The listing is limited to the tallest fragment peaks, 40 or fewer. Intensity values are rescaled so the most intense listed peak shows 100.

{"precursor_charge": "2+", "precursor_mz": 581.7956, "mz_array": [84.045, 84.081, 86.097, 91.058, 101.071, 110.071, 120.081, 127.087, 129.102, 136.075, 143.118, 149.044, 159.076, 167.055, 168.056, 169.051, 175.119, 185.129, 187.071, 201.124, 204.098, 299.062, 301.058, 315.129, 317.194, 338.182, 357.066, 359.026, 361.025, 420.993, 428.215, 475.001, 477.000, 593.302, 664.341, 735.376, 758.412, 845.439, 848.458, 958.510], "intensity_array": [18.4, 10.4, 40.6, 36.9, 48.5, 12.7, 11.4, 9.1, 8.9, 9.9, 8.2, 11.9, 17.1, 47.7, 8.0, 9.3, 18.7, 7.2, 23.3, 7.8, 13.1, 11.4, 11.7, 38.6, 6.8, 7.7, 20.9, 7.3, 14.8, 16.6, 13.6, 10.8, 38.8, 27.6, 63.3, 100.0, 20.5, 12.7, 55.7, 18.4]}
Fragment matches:
ion	m/z
imm(E-H2O)	84.045
imm(L/I)	86.097
imm(Q)	101.071
imm(F)	120.081
a2	159.076
y1	175.119
int LA	185.129
b2	187.071
b3	315.129
y3	317.194
b4	428.215
y5	593.302
y6	664.341
y7	735.376
y8	848.458
y9-H2O	958.510
Top candidate: DAQLAAFEAAR (prob. 0.99)
Mods: none
Error: -1.0 ppm
Bond coverage: 7 of 10
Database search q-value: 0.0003
Measured neutral mass: 1161.577 Da

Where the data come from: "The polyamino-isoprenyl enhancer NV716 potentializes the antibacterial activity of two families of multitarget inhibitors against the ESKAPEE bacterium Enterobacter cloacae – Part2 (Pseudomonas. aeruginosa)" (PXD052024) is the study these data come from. Taxon: Pseudomonas aeruginosa BWHPSA046. Recorded for this sample: strain: PAO1; material: total cell lysate; extract: streptavidin enrichment of desthiobiotin-clicked proteins. Proteins were proteolysed with trypsin. Run on Q Exactive Plus. Fragments with a clear isotope pattern were recalculated as singly charged ions.